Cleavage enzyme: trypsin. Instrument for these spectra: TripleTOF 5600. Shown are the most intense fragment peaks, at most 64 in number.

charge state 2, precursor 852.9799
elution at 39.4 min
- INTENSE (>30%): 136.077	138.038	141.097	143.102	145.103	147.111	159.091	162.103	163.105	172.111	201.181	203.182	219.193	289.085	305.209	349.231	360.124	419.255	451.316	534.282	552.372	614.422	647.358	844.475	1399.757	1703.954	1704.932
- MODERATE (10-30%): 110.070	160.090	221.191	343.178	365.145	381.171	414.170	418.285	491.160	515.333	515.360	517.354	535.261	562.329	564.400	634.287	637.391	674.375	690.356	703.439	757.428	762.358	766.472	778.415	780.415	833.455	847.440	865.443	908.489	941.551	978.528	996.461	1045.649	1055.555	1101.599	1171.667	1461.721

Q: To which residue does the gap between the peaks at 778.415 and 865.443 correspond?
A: The gap equals 87.028 and corresponds to serine (S), which has a residue mass of 87.032.

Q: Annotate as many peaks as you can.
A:
451.316  y1 +K[iTRAQ8plex]
1171.667  y7
419.255  b1 +[iTRAQ8plex]-N
534.282  b2 +D
647.358  b3 +I
778.415  b4 +M
865.443  b5 +S
978.528  b6 +L
847.440  b5-H2O
844.475  parent-NH3²⁺
1704.932  parent

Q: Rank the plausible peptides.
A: {"[iTRAQ8plex]-NDIMSLFEK[iTRAQ8plex]": "confident, 99%"}

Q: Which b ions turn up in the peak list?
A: b1, b2, b3, b4, b5 and b6.

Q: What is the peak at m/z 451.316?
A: m/z 451.316: y1, the last residue (K), charge 1+.

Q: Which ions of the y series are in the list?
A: y1 and y7.